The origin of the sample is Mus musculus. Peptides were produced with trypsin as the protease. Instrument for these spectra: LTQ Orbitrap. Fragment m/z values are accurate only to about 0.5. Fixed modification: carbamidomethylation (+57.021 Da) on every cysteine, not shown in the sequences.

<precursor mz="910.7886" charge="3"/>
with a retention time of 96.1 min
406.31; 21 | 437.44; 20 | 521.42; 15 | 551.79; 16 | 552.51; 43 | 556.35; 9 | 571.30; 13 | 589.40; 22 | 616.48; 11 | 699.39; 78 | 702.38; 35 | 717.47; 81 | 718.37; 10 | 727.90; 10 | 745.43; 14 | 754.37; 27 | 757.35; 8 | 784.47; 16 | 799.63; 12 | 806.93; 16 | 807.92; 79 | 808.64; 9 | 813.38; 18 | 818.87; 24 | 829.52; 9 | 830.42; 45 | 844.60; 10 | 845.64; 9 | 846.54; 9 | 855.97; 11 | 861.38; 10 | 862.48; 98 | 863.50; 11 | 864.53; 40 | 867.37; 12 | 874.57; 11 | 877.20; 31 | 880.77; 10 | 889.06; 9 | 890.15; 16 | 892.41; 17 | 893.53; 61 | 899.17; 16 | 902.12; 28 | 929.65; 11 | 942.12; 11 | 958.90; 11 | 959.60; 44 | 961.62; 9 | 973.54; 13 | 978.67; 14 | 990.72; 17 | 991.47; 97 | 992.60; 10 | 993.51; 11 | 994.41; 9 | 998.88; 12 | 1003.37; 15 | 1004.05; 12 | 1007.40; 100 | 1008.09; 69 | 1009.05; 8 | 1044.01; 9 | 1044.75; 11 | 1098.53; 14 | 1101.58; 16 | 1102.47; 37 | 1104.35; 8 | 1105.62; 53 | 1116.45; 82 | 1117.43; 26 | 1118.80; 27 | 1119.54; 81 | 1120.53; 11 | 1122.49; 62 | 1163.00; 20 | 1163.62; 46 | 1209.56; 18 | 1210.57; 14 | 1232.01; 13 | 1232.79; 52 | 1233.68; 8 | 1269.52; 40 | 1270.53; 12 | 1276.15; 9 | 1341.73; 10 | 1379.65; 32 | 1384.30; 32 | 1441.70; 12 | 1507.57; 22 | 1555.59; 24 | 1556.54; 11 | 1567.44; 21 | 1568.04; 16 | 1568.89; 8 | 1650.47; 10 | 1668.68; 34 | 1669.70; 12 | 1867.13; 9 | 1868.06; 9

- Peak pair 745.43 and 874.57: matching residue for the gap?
  Gap of 129.14 observed, consistent with residue mass 129.04 for glutamate (E).

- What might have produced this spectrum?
  1) MYSYVTEELPQLINANFPVDPQR[+6.0201] - 99%

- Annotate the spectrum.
  406.31 y(3) | 521.42 y(4) | 717.47 y(6) | 718.37 y(6) 13C | 727.90 b(12)(2+) | 745.43 b(6) | 784.47 b(13)(2+) | 807.92 y(14)(2+) | 864.53 y(7) | 874.57 b(7) | 877.20 b(15)(2+) | 978.67 y(8) | 993.51 y(17)(2+) | 1003.37 b(8) | 1007.40 b(17)(2+) | 1044.01 y(18)(2+) | 1098.53 b(9)-H2O | 1105.62 b(19)(2+) | 1116.45 b(9) | 1117.43 b(9) 13C | 1163.00 b(20)(2+) | 1163.62 y(10) | 1341.73 b(11) | 1867.13 b(16) | 1868.06 b(16) 13C

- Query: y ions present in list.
  y3, y4, y6, y7, y8, y10, y14, y17 and y18.

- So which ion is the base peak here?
  The ion observed at m/z 1007.40 is b(17)(2+). It represents the first 17 residues (MYSYVTEELPQLINANF), charge 2+.

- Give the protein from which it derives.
  S-formylglutathione hydrolase (Esd, Q9R0P3), residues 120 to 142.